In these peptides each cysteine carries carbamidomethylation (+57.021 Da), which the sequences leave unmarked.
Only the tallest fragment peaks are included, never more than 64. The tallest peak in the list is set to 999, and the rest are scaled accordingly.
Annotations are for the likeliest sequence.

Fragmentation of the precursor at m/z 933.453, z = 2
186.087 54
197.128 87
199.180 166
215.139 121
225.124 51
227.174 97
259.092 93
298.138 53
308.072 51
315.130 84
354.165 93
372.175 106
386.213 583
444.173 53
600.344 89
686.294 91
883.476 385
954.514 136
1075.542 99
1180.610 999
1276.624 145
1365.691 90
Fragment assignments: y4+ (386.213), y6+ +TL (600.344), y8+ +PW (883.476), y9+ +A (954.514), y11+ +PE (1180.610), y13+ +GQ (1365.691), b3+ +EIE (372.175), b6+ +EGQ (686.294), b2-H2O+ (225.124), b3-H2O+ (354.165), a2+ (215.139), GQ internal (186.087), EE internal (259.092), PEA internal (298.138), EGQ internal (315.130), EEGQ internal (444.173)
Proposed sequence: EIEEGQPEAPWTLPGGR
Posterior probability: 90%
Calculated mass: 1864.8955 Da
Explained intensity: 83%
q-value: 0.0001
Protein: Protein scribble homolog (SCRIB, Q14160)
Position in protein: 583-599
Observed mass: 1864.891 Da

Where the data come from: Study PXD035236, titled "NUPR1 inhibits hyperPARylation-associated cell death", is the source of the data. Material from Homo sapiens was analysed. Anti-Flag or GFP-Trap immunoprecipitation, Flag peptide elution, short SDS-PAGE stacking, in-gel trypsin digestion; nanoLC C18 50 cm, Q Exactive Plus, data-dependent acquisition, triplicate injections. Sample details: strain: MiaPaCa-2; material: cell lysate immunoprecipitate; genotype: GFP-NUPR1 overexpression; treatment: glucose starvation; time: 24 h; extract: anti-GFP immunoprecipitation (GFP-Trap). Proteolysis: trypsin. Fragment spectra were generated by HCD and measured on Q Exactive Plus.